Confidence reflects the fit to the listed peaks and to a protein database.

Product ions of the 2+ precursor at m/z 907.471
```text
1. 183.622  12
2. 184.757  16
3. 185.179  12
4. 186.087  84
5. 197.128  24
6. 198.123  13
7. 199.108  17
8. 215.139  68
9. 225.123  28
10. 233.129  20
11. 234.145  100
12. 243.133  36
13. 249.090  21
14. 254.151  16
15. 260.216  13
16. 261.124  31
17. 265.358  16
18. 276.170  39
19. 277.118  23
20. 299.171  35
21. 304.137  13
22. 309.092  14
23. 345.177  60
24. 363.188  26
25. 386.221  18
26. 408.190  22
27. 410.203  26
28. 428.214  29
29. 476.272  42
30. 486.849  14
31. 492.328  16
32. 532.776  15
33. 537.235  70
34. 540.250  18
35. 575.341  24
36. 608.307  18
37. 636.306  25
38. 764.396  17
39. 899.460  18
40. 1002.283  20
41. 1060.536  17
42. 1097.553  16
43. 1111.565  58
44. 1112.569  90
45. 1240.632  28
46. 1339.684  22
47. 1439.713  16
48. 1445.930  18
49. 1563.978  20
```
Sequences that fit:
  ELGQFKPYFEVLESK (confidence 99%)
Modified residues: none; Formula: C86H128N18O25; Calculated monoisotopic mass: 1812.9298 Da; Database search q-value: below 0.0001; Protein: Citramalate synthase (leuA-1, Q8KES0); Stretches of unproven order: E1-L2, G3-Q4, F5-K6, P7-E10, S14-K15
Assigned peaks: 215.139 -> a2 | 225.123 -> b2-H2O | 234.145 -> y2 | 243.133 -> b2 | 299.171 -> internal LGQ | 345.177 -> y3-H2O | 363.188 -> y3 | 408.190 -> internal PYF | 410.203 -> b4-H2O | 428.214 -> b4 | 476.272 -> y4 | 537.235 -> internal PYFE | 575.341 -> y5 | 636.306 -> internal PYFEV | 1111.565 -> y9

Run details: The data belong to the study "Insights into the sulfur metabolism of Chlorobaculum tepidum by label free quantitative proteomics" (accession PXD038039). Derived from Chlorobaculum tepidum TLS. Recorded for this sample: material: whole cell lysate; time: 40 hours post incubation. Proteins were proteolysed with trypsin. Spectra were acquired by HCD fragmentation.